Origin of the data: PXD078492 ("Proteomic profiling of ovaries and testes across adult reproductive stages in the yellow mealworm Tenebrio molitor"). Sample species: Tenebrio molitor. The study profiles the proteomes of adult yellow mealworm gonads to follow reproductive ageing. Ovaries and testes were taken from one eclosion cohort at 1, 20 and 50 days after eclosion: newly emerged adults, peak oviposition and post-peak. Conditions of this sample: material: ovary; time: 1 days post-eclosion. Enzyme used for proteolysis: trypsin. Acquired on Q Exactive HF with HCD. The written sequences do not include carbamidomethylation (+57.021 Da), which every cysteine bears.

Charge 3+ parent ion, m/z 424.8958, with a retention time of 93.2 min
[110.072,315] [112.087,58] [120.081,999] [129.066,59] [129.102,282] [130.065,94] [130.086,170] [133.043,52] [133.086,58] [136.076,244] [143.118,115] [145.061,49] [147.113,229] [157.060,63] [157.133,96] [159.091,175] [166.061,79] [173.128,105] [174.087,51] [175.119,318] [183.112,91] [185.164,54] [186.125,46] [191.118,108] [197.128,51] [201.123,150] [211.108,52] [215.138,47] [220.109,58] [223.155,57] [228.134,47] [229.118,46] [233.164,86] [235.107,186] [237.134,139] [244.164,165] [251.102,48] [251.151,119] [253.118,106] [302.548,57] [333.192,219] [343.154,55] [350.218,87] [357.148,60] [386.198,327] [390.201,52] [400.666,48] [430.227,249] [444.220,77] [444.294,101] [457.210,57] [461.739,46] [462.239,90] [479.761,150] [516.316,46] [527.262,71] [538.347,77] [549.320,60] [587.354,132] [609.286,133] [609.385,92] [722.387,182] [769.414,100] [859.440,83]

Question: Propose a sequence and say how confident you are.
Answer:
1. NSIVHLFEWK, 98%

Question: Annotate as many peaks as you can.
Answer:
- y1, 147.113
- y2, 333.192
- y3, 462.239
- y5, 722.387
- y6, 859.440
- y6 2+, 430.227
- y7 2+, 479.761
- y1-H2O, 129.102
- y1-NH3, 130.086
- y3-H2O, 444.220
- b8-H2O 2+, 461.739
- a2, 174.087
- internal-IVH, 350.218
- internal-LFE, 390.201
- internal-HLFE, 527.262
- H immonium, 110.072
- F immonium, 120.081
- W immonium, 159.091

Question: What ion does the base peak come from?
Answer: The m/z 120.081 peak is F immonium, meaning the immonium ion of phenylalanine.

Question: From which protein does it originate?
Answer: Alpha-amylase (P56634), residues 11 to 20; number of other genes with the same peptide: 1.

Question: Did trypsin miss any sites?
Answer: Zero missed sites.